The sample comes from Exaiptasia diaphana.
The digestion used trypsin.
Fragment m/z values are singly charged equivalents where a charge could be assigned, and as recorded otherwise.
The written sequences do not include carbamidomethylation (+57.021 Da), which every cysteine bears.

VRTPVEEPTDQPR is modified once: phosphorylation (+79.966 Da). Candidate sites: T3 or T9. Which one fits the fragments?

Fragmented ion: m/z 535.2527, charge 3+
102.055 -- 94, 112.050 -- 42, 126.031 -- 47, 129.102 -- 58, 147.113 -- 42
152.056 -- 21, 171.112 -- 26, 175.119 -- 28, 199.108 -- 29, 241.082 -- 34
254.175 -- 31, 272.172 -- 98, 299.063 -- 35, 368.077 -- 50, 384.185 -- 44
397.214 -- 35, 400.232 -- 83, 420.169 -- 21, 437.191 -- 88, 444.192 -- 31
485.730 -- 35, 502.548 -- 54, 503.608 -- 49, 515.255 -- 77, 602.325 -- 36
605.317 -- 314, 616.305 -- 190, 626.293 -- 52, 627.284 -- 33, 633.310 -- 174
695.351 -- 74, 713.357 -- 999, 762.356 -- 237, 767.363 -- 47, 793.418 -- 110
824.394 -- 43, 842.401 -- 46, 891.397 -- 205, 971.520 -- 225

Fits T3, not T9: y6 at 713.357, b6 at 762.356 and b7 at 891.397. The modification is placed on T3, which gives VRT[Phospho]PVEEPTDQPR.

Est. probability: 99%
Assignments: imm E at 102.06 | internal-PT-28 at 171.11 | y1 at 175.12 | internal-PT at 199.11 | y2 at 272.17 | b7-98^2 at 397.21 | y3 at 400.23 | b3 at 437.19 | y4 at 515.26 | a5 at 605.32 | y5 at 616.31 | b5 at 633.31 | y6-18 at 695.35 | y6 at 713.36 | b6 at 762.36 | b7-98 at 793.42 | y7-18 at 824.39 | y7 at 842.40 | b7 at 891.40